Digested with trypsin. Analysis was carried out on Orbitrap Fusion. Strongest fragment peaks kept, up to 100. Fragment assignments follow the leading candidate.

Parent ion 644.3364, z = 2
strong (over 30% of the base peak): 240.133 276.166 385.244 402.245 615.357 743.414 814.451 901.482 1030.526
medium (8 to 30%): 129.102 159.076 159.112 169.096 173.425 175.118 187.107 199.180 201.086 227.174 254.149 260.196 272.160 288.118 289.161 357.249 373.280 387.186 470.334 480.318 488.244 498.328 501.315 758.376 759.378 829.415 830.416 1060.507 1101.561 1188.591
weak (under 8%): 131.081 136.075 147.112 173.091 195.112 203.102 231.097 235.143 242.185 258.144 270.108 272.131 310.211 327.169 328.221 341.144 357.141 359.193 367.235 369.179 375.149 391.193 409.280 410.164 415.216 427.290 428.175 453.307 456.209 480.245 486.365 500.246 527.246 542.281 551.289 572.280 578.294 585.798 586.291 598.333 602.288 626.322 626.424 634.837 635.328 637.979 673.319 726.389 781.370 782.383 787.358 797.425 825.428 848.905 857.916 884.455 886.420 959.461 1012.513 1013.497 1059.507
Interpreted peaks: [(901.482, "y8"), (743.414, "y6"), (814.451, "y7"), (402.245, "y3"), (615.357, "y5"), (240.133, "b3-18"), (1030.526, "y9"), (1101.561, "y10"), (289.161, "y2"), (288.118, "int(SAE)"), (169.096, "b2-18"), (201.086, "int(AE)"), (187.107, "b2"), (175.118, "y1"), (501.315, "y4"), (159.112, "a2"), (1188.591, "y11"), (387.186, "b4"), (159.076, "int(SA)"), (884.455, "y8-17"), (173.091, "int(AE-28)"), (359.193, "a4"), (726.389, "y6-17"), (542.281, "y10-18^2"), (635.328, "parent-18^2"), (131.081, "int(SA-28)"), (258.144, "b3"), (787.358, "b8"), (1013.497, "y9-17"), (270.108, "int(SAE-18)"), (551.289, "y10^2"), (797.425, "y7-17"), (375.149, "int(SAES)"), (585.798, "y11-18^2"), (586.291, "y11-17^2"), (598.333, "y5-17"), (1012.513, "y9-18"), (527.246, "b6-18"), (673.319, "b7"), (886.420, "b9"), (456.209, "b5-18"), (369.179, "b4-18"), (272.131, "y2-17")]
Candidate peptides:
  VSAESAQNVLNR: 0.99
Modified residues: none; Calculated mass: 1286.6579 Da; Intensity explained: 60%; Cleavages seen: 11 of 11; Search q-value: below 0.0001; Protein: Efflux transporter, RND family, MFP subunit (CLOSTASPAR_06228, C0DAC5); Protein positions: 113-124
Likely interfering peptide: ILTEAGVNPDTR (2+), giving b2 227.174, y2 276.166, b3 328.221, y3 391.193, y4 488.244, y5 602.288, y7 758.376, y8 829.415, y10 1059.507